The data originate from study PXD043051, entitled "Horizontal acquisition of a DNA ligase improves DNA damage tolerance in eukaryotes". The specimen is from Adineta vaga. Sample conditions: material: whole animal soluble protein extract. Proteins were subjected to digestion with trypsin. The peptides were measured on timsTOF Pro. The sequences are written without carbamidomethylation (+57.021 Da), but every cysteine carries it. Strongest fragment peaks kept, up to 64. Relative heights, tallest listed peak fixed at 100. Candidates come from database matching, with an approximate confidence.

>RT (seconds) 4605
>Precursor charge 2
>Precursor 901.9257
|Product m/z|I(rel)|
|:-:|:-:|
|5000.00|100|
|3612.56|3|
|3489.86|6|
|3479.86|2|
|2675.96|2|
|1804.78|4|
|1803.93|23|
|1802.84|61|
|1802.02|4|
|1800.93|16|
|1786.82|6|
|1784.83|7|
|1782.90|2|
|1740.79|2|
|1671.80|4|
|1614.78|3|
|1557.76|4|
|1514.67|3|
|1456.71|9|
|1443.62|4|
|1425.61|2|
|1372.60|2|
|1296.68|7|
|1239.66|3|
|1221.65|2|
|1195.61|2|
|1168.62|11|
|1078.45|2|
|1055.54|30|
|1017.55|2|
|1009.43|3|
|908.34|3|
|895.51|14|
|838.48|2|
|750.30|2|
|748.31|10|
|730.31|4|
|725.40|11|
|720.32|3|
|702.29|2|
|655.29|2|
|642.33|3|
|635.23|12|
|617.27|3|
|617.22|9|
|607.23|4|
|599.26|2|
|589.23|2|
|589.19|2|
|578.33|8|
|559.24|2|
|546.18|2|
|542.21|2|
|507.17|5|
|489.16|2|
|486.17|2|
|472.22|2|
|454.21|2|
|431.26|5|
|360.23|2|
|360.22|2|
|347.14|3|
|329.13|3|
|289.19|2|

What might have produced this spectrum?
MGGTCGAICGLFFAAAAK (99%)

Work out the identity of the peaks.
289.19 y3
329.13 b4-H2O
347.14 b4
360.22 y4
431.26 y5
489.16 b5-H2O
507.17 b5
546.18 b6-H2O
578.33 y6
607.23 a7
617.22 b7-H2O
635.23 b7
720.32 a8
725.40 y7
730.31 b8-H2O
748.31 b8
838.48 y8
895.51 y9
908.34 b9
1055.54 y10
1078.45 b11
1168.62 y11
1239.66 y12
1296.68 y13
1372.60 b13
1425.61 b14-H2O
1443.62 b14
1456.71 y14
1514.67 b15
1557.76 y15
1614.78 y16
1671.80 y17
1802.84 precursor